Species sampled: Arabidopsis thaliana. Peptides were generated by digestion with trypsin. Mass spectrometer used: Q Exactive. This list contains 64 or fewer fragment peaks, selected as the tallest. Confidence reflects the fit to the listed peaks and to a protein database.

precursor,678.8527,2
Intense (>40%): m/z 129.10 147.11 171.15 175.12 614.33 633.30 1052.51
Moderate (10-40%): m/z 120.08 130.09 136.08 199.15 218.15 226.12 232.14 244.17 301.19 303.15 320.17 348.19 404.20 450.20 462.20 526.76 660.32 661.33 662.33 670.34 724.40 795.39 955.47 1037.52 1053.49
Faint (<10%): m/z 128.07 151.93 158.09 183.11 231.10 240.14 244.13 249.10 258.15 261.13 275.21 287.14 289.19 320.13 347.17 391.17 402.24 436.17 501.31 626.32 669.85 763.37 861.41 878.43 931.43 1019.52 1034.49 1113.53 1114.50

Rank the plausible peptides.
YRPSEPPQTGPK
ID confidence: high

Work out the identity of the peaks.
mz,ion
147.11,y1
244.17,y2
301.19,y3
402.24,y4
724.40,y7
1037.52,y10
320.17,b2
633.30,b5
955.47,b8
1113.53,b10
129.10,y1-H2O
130.09,y1-NH3
1019.52,y10-H2O
303.15,b2-NH3
669.85,p-H2O^2
670.34,p-NH3^2
287.14,int(QTG)
136.08,imm Y

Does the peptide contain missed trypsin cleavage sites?
None present.